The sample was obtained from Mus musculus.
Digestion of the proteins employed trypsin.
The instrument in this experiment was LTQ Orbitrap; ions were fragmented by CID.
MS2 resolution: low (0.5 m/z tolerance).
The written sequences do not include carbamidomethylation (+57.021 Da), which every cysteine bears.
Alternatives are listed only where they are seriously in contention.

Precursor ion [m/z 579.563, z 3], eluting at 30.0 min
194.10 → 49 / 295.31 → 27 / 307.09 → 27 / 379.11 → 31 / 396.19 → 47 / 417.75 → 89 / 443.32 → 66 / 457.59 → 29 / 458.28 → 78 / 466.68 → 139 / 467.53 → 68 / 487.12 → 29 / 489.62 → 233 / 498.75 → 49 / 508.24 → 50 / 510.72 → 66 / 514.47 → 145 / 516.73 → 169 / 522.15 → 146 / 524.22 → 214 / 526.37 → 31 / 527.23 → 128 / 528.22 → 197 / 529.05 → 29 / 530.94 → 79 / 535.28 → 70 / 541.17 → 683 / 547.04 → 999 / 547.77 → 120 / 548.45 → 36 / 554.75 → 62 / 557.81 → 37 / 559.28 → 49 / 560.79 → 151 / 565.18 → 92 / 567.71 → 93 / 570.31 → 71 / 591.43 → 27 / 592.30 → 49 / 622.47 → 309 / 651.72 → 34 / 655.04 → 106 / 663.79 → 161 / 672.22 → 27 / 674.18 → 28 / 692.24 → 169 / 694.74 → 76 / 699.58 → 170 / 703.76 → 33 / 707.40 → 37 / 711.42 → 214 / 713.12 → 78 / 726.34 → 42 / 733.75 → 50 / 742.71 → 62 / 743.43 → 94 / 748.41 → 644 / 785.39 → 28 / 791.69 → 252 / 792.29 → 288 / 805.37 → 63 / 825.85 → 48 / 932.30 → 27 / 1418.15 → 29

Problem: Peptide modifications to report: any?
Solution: Yes. To report: phosphorylation on T5 and phosphorylation on S10.

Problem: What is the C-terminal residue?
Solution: It is lysine (K).

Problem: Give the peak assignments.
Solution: [(932.30, "y7+"), (466.68, "y7++"), (524.22, "y8++"), (622.47, "y10++"), (713.12, "y11++"), (748.41, "y12++"), (792.29, "y13++"), (560.79, "y14+++"), (805.37, "b8+"), (417.75, "y7-H3PO4++"), (663.79, "y11-H3PO4++"), (699.58, "y12-H3PO4++"), (396.19, "b5-H3PO4+"), (592.30, "b7-H3PO4+"), (672.22, "b7-H2O+"), (707.40, "b8-H3PO4+"), (557.81, "b10-H2O++"), (528.22, "y13+++ or y14-H3PO4+++"), (565.18, "y9-NH3++ or y9-H2O++"), (547.04, "precursor-H3PO4+++")]

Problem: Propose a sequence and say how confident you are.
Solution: GPSAT[Phospho]PVDCS[Phospho]LCGKK
Posterior probability: 0.99